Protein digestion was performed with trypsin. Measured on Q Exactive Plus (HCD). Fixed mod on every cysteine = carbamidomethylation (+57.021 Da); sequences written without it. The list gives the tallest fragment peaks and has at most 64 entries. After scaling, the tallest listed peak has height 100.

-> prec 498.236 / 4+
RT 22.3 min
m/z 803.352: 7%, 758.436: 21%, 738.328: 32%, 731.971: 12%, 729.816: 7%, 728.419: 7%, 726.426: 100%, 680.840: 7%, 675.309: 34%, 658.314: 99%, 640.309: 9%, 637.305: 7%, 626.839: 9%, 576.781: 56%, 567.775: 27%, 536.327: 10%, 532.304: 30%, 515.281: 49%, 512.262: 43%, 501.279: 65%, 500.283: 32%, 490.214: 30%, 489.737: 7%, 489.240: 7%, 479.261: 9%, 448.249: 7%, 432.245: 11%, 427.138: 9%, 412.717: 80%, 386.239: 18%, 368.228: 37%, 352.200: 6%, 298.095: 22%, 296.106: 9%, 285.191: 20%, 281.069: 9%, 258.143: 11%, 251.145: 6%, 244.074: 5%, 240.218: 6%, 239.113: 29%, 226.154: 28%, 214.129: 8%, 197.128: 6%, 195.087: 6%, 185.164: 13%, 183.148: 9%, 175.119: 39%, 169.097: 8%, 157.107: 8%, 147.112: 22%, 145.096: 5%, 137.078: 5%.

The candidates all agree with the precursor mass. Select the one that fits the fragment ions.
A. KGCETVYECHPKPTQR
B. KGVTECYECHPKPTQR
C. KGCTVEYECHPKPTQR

Option B. Matched b and y ions per candidate: 9 for A, 14 for B and 9 for C.

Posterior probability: 99%
Assignments: 157.107 -> y1-H2O, 169.097 -> b2-NH3, 175.119 -> y1, 226.154 -> int. PK, 251.145 -> y4++, 258.143 -> b5++, 285.191 -> b3, 298.095 -> int. CH, 368.228 -> b4-H2O, 386.239 -> b4, 427.138 -> int. ECH, 432.245 -> y7++, 501.279 -> y4, 512.262 -> y8++, 515.281 -> b5, 567.775 -> y9-H2O++, 576.781 -> y9++, 658.314 -> y10++, 675.309 -> b6, 726.426 -> y6, 729.816 -> y11-NH3++, 738.328 -> y11++